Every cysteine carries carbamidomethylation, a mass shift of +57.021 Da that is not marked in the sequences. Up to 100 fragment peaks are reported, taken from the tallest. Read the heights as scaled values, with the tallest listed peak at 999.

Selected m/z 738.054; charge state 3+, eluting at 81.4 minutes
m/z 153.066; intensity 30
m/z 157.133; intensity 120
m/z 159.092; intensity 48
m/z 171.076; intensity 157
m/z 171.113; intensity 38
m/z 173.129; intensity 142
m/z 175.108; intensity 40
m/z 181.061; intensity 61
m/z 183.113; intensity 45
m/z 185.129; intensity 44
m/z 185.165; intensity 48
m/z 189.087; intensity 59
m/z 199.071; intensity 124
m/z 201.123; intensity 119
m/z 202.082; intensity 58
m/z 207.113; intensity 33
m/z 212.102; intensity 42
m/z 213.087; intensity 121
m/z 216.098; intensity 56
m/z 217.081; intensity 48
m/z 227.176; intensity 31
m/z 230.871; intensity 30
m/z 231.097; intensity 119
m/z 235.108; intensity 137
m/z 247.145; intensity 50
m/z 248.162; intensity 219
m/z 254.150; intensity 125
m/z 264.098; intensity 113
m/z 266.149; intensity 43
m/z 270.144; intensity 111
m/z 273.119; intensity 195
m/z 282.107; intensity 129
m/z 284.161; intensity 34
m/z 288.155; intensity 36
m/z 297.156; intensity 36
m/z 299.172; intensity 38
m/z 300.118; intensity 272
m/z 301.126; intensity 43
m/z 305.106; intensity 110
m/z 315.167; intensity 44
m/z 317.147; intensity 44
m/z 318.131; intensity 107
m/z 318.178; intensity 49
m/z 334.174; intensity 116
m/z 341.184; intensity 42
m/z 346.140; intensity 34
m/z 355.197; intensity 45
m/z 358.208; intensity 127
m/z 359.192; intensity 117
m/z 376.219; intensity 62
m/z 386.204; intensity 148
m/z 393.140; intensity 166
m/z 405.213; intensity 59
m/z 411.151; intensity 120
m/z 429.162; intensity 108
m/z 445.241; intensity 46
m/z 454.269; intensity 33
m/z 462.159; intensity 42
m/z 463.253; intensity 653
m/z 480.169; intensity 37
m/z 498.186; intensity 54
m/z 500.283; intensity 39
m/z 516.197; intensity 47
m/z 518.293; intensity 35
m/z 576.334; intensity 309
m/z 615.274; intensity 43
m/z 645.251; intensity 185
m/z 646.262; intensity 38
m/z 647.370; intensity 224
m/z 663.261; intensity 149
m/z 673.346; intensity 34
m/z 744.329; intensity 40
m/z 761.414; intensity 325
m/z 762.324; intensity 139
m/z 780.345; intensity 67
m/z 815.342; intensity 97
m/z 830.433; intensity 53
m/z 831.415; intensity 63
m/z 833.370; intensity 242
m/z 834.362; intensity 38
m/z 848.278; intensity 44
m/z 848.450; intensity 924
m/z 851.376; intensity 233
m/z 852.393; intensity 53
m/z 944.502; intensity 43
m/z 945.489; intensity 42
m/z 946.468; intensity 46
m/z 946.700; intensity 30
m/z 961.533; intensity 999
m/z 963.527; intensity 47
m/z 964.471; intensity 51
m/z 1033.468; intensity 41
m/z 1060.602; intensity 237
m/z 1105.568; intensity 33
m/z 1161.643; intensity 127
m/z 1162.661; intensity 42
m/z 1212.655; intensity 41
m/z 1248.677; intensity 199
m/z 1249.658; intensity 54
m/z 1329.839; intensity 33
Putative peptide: ESTESFVAISTVISNALSQTK
Estimated confidence: 0.99
Monoisotopic mass: 2211.1271 Da; Explained intensity: 76%; Protein: glutamate-5-semialdehyde dehydrogenase (SMACR_08386, A0A8S8ZL34); Protein positions: 158-178; Order taken from the database: E1-S2, E4-V7, T20-K21
Peak labels: internal AI-CO at 157.133; internal VA at 171.113; internal IS-CO at 173.129; internal IS-H2O at 183.113; internal AI at 185.129; a2 at 189.087; b2-H2O at 199.071; internal IS at 201.123; internal SN at 202.082; internal SF-CO at 207.113; internal TE-H2O at 213.087; internal SQ at 216.098; b2 at 217.081; internal TE at 231.097; internal SF at 235.108; internal FV at 247.145; y2 at 248.162; internal STV-H2O at 270.144; internal SNA at 273.119; internal STV at 288.155; internal ISN-H2O at 297.156; internal NAL at 299.172; b3-H2O at 300.118; internal ISN at 315.167; internal SQT at 317.147; b3 at 318.131; internal SFV at 334.174; y3-H2O at 358.208; y3-NH3 at 359.192; y3 at 376.219; internal ISNA at 386.204; internal SFVA at 405.213; b4-H2O at 429.162; y4-H2O at 445.241; y4 at 463.253; b5-H2O at 516.197; y5 at 576.334; y6 at 647.370; b6-H2O at 663.261; y7 at 761.414; b7-H2O at 762.324; b7 at 780.345; y8-H2O at 830.433; y8-NH3 at 831.415; b8-H2O at 833.370; y8 at 848.450; b8 at 851.376; y9-NH3 at 944.502; b9-H2O at 946.468; y9 at 961.533; b9 at 964.471; b10-H2O at 1033.468; y10 at 1060.602; y11 at 1161.643; y12 at 1248.677

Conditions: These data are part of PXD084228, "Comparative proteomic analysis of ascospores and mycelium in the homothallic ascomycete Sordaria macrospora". Species of origin: Sordaria macrospora. Experimental condition: genotype: wild type; medium: SWG medium. Peptides were produced with trypsin as the protease. Fragment spectra were generated by HCD and measured on Q Exactive HF.